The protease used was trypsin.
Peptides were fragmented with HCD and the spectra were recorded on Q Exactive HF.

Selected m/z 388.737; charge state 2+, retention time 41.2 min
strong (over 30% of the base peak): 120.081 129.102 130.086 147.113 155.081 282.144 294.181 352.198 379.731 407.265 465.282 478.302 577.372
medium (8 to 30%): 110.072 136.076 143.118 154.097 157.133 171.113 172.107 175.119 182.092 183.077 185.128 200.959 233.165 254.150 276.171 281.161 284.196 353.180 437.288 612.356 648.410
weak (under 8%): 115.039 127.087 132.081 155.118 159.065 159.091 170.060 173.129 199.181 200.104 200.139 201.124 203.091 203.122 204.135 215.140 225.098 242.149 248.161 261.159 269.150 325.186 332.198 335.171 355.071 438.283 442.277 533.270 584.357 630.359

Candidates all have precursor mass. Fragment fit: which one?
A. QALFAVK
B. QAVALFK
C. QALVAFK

Answer: B, QAVALFK. Matched b and y ions by option: 5 for A, 8 for B and 6 for C.

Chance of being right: 99%
Ion assignments: 147.113 -> y1+, 294.181 -> y2+, 407.265 -> y3+, 478.302 -> y4+, 577.372 -> y5+, 648.410 -> y6+, 200.104 -> b2+, 630.359 -> b6+, 129.102 -> y1-H2O+, 130.086 -> y1-NH3+, 276.171 -> y2-H2O+, 182.092 -> b2-H2O+, 183.077 -> b2-NH3+, 281.161 -> b3-H2O+, 282.144 -> b3-NH3+, 352.198 -> b4-H2O+, 353.180 -> b4-NH3+, 465.282 -> b5-H2O+, 612.356 -> b6-H2O+, 172.107 -> a2+, 379.731 -> prec-H2O++, 143.118 -> int. AV-CO, 157.133 -> int. AL-CO, 171.113 -> int. AV, 185.128 -> int. AL, 233.165 -> int. LF-CO, 242.149 -> int. AVA, 261.159 -> int. LF, 284.196 -> int. VAL, 332.198 -> int. ALF, 120.081 -> imm(F)